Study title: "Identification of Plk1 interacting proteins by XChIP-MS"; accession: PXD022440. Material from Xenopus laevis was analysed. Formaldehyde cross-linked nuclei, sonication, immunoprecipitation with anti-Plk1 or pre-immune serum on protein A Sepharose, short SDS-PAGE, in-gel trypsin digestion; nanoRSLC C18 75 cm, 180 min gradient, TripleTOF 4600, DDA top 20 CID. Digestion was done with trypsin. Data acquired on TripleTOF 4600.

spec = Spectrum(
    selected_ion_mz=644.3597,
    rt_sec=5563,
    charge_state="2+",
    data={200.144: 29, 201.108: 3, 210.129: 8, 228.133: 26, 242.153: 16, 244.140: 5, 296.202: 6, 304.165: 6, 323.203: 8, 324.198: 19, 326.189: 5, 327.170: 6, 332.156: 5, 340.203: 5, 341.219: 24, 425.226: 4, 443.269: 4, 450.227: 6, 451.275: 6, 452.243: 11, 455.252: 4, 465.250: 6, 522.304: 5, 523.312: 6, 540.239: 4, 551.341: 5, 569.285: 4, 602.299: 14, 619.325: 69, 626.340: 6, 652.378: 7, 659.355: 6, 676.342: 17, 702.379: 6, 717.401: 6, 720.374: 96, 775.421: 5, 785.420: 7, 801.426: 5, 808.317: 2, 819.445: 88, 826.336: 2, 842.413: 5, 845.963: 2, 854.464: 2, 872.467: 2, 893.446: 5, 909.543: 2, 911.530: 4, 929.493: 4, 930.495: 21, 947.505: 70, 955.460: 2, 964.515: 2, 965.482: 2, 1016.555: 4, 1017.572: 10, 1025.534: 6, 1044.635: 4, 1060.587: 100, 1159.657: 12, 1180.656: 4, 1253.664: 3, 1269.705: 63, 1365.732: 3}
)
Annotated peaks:
304.165 → y2 +ER
619.325 → y5 +PFA
720.374 → y6 +T
819.445 → y7 +V
947.505 → y8 +Q
1060.587 → y9 +L
1159.657 → y10 +V
228.133 → b2 +QV
341.219 → b3 +L
602.299 → y5-NH3
801.426 → y7-H2O
929.493 → y8-H2O
465.250 → y8-H2O++
324.198 → b3-NH3
451.275 → b4-H2O
652.378 → b6-NH3
200.144 → a2
242.153 → LQ internal
Candidates:
1) QVLQVTPFAER: secure
Mods: none; Chemical formula: C58H94N16O17; Precursor mass error: +5.1 ppm; Bonds covered: 7 of 10; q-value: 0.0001; Neutral mass: 1286.705 Da; Order not fixed by the main ion series: P7-A9, E10-R11